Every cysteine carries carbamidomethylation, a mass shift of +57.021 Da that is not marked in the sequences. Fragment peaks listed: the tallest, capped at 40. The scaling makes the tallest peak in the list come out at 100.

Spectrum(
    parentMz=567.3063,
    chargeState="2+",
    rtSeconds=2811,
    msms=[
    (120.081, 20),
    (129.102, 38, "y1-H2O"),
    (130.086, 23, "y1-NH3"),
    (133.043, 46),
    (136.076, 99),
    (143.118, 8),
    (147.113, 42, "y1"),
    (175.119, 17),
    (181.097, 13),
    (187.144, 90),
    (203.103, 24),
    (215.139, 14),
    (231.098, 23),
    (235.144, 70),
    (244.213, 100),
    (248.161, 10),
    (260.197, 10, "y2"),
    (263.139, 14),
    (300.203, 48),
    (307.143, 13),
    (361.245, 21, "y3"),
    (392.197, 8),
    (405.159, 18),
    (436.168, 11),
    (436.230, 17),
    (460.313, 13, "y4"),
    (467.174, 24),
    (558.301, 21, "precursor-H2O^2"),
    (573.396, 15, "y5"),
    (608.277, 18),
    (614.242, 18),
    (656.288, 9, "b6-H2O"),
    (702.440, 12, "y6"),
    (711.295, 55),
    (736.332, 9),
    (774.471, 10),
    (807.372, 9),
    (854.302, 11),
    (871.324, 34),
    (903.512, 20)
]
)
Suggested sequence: QDSTELVTIK
Confidence in the match: 99%
Lower-ranked matches: none
PTMs: none
Molecular formula: C48H84N12O19
Theoretical neutral mass: 1132.5976 Da
Backbone bonds with an ion: 6 of 9
From protein: Uncharacterized protein (EHI_010710, C4LYV8)
Protein positions: 182-191
Order not fixed by the main ion series: Q1-T4
Probably mixed in: YVCPFCCK, charge 2, m/z 567.23; its peaks: b2 263.139, y2 307.143, y3 467.174, y4 614.242, y5 711.295, y6 871.324

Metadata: Organism of origin: Entamoeba histolytica HM-1:IMSS. Conditions of this sample: strain: HM-1:IMSS; material: trophozoites; genotype: empty vector (pEhEx-HA mock); treatment: DSP crosslinking; medium: BIS medium; extract: anti-HA co-immunoprecipitation eluate. Protease for the digest: trypsin. Acquired on Orbitrap Fusion Lumos.